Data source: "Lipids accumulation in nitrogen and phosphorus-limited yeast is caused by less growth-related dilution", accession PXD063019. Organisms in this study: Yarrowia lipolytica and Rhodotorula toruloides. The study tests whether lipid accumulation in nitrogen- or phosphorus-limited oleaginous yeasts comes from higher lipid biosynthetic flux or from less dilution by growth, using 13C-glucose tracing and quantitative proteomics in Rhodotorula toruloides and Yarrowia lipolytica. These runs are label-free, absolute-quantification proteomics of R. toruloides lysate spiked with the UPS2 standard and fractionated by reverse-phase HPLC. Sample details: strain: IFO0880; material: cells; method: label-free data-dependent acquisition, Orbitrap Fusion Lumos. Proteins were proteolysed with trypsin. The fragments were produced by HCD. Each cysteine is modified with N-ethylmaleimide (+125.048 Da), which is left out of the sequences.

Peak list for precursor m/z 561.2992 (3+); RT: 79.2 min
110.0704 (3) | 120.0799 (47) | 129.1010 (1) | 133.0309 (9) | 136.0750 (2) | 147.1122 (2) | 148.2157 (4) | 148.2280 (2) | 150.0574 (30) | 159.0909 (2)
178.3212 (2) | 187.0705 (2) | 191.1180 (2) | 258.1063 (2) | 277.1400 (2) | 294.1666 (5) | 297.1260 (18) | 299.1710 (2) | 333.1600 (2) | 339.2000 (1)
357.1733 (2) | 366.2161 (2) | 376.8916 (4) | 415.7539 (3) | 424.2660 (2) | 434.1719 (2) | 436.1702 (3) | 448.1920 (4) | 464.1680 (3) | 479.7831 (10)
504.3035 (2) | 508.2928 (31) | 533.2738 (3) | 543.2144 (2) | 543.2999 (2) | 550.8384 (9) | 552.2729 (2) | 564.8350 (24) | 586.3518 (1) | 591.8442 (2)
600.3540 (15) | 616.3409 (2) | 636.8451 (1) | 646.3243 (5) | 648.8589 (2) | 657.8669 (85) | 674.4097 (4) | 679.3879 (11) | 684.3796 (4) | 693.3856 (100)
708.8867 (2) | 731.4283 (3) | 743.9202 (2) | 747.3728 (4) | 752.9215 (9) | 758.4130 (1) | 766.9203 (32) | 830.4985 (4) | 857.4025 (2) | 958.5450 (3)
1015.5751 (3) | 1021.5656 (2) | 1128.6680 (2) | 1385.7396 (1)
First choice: HRPIGIGVQGLADAFM
Reliability: 0.99
PTMs: none; Precursor mass error: -0.7 ppm; Share of listed intensity explained: 80%; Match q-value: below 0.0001; Termini: one end was not made by the enzyme; Stretches of unproven order: H1-R2, P3-I4, G5-I6
Interpreted peaks:
m/z 150.0574: y1
m/z 297.1260: y2
m/z 294.1666: b2
m/z 504.3035: b4
m/z 674.4097: b6
m/z 731.4283: b7
m/z 366.2161: b7^2+
m/z 830.4985: b8
m/z 415.7539: b8^2+
m/z 479.7831: b9^2+
m/z 1015.5751: b10
m/z 508.2928: b10^2+
m/z 1128.6680: b11
m/z 564.8350: b11^2+
m/z 600.3540: b12^2+
m/z 657.8669: b13^2+
m/z 693.3856: b14^2+
m/z 766.9203: b15^2+
m/z 277.1400: b2-NH3
m/z 591.8442: b12-NH3^2+
m/z 648.8589: b13-H2O^2+
m/z 684.3796: b14-H2O^2+
m/z 758.4130: b15-NH3^2+
m/z 187.0705: int AD
m/z 258.1063: int ADA
m/z 299.1710: int QGL
m/z 424.2660: int RPIG
m/z 110.0704: immonium H
m/z 120.0799: immonium F